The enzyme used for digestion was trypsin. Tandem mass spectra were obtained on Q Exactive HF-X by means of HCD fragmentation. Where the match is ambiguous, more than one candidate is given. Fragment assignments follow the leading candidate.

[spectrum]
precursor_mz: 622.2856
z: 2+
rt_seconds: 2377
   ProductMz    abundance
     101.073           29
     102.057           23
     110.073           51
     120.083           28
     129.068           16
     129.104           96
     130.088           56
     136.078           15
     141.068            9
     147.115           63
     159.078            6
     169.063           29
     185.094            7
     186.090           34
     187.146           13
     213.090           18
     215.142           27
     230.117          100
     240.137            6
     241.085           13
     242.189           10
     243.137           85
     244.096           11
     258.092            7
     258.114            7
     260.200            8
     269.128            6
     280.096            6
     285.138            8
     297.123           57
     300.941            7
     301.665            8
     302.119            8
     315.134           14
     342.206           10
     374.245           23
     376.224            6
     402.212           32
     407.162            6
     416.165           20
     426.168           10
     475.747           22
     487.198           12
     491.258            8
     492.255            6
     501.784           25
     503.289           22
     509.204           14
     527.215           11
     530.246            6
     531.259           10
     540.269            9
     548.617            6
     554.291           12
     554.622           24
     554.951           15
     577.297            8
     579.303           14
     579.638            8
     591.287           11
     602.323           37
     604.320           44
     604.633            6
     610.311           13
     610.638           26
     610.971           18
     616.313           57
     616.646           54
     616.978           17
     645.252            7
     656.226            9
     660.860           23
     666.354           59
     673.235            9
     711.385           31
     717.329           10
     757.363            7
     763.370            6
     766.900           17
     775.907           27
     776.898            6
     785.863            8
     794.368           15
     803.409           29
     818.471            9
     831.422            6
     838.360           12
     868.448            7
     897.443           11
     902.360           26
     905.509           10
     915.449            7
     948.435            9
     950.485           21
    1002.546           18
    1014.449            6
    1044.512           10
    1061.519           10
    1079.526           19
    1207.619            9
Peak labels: {"y2": 230.117, "y4": 487.198, "y8": 902.360, "b2": 243.137, "b3": 342.206, "b7": 757.363, "b9": 1014.449, "y2-NH3": 213.090, "y8-CH4SO": 838.360, "a2": 215.142, "Imm-E": 102.057}
Best match: LEVPGM(+15.99)NPC(+57.02)PN
P(correct): 30%
Not ruled out: another sequence or form (70%)